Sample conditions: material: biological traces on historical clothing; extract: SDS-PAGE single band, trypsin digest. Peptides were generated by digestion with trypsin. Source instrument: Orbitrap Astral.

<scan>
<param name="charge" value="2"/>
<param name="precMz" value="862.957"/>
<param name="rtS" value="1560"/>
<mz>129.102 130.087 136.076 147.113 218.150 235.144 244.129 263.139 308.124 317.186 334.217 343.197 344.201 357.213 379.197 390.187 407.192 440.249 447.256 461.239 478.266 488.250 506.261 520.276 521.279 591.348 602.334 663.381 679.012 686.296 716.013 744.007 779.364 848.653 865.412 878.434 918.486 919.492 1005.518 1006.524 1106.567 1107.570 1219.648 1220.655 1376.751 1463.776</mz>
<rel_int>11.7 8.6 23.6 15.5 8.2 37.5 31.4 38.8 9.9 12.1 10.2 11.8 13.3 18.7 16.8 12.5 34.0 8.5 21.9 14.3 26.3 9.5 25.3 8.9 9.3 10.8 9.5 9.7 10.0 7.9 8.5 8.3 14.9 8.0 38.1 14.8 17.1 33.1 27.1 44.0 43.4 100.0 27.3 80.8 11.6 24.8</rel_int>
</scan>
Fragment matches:
| m/z | ion |
|---|---|
| 129.102 | y1-H2O |
| 130.087 | y1-NH3 |
| 136.076 | immonium Y |
| 147.113 | y1 |
| 235.144 | a2 |
| 244.129 | SGV internal |
| 263.139 | b2 |
| 308.124 | YSG internal |
| 357.213 | SGVL internal |
| 379.197 | a4 |
| 407.192 | b4 |
| 447.256 | y4 |
| 478.266 | a5 |
| 488.250 | b5-H2O |
| 506.261 | b5 |
| 918.486 | y9 |
| 1005.518 | y10 |
| 1106.567 | y11 |
| 1219.648 | y12 |
Candidate: VYSGVLTSGDSVINSVK (prob. 99%)
Mods: none
Intensity explained: 45%
Bonds covered: 8 of 16
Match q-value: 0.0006
Neutral mass: 1723.899 Da